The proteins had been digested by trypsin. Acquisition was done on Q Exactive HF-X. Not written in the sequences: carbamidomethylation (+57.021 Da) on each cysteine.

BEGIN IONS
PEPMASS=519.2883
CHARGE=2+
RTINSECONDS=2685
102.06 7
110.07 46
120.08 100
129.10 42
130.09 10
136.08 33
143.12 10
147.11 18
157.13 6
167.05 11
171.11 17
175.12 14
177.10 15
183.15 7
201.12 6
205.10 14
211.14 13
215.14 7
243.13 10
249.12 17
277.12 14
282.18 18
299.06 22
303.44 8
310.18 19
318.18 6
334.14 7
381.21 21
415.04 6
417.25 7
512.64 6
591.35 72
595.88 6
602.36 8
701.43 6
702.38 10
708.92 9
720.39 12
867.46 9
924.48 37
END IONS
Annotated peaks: y1 +K (147.11), y2 +Y (310.18), y3 +A (381.21), y5 +PL (591.35), y6 +E (720.39), y7 +F (867.46), y8 +G (924.48), b2 +LG (171.11), b3 +F (318.18), y1-H2O (129.10), y1-NH3 (130.09), y6-H2O (702.38), a2 (143.12), int. GF-CO (177.10), int. PL-CO (183.15), int. GF (205.10), int. PL (211.14), int. FE-CO (249.12), int. FE (277.12), int. PLA (282.18), int. GFE (334.14), immonium E (102.06), immonium F (120.08), immonium Y (136.08)
ID: LGFEPLAYK (prob. 99%)
Chemical formula: C51H76N10O13; Calculated mass: 1036.5593 Da; Error: +2.6 ppm